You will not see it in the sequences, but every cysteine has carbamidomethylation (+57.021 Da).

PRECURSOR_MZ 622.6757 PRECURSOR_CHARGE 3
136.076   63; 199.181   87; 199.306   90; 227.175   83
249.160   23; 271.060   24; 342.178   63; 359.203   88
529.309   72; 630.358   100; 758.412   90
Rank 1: LLIYYTNNLQTGIPSR (high, 90%)
Modifications: none; Molecular formula: C85H136N22O25; Precursor mass error: +0.3 ppm; Bonds covered: 5 of 15; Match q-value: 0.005; Measured neutral mass: 1865.005 Da
Marked peaks: 359.203 y(3), 529.309 y(5), 630.358 y(6), 758.412 y(7), 227.175 b(2), 342.178 y(3)-NH3, 199.181 a(2), 136.076 Y immonium

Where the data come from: The biological material was derived from Rattus norvegicus. Experimental condition: method: nanoLC-MS/MS, data-dependent acquisition, label-free. Peptides were generated by digestion with trypsin.